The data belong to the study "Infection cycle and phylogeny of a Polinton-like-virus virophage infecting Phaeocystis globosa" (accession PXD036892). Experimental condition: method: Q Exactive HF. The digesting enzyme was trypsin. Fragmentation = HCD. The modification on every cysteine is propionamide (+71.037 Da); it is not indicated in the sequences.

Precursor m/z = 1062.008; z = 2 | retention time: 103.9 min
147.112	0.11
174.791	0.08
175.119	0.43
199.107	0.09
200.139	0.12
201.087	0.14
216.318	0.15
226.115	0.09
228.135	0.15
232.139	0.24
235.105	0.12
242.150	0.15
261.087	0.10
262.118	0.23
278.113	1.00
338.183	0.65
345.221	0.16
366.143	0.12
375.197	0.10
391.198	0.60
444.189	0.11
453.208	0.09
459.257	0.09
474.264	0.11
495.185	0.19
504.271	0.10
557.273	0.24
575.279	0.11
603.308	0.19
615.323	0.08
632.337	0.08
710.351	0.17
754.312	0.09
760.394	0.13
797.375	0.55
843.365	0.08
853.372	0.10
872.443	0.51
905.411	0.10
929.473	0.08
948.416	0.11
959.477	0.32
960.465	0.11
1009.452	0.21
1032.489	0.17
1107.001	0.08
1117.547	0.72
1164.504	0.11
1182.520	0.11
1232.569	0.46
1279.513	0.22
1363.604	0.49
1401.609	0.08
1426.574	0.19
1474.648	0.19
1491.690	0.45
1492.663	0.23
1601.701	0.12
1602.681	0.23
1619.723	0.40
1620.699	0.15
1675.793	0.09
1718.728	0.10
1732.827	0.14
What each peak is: y1 +R 175.119 | y2 +G 232.139 | y3 +I 345.221 | y4 +E 474.264 | y5 +E 603.308 | y8 +PTA 872.443 | y9 +S 959.477 | y11 +GT 1117.547 | y12 +D 1232.569 | y13 +M 1363.604 | y14 +Q 1491.690 | y15 +Q 1619.723 | y16 +L 1732.827 | b2 +YN 278.113 | b3 +I 391.198 | b5 +LQ 632.337 | b6 +Q 760.394 | y14-NH3 1474.648 | y15-H2O 1601.701 | y15-NH3 1602.681 | b2-NH3 261.087 | int(PT) 199.107 | int(NI-CO) 200.139 | int(AE) 201.087 | int(NI) 228.135 | int(LQ) 242.150
Putative IDs:
1) YNILQQMDGTSPTAEEIGR, probability 99%
Modifications: none
Elemental formula: C89H143N25O33S
Monoisotopic mass: 2122.0001 Da
Bonds covered: 14 of 18
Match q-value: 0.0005
Precursor neutral mass: 2122.001 Da
Order not shown by the fragments: Y1-N2, G9-T10, P12-A14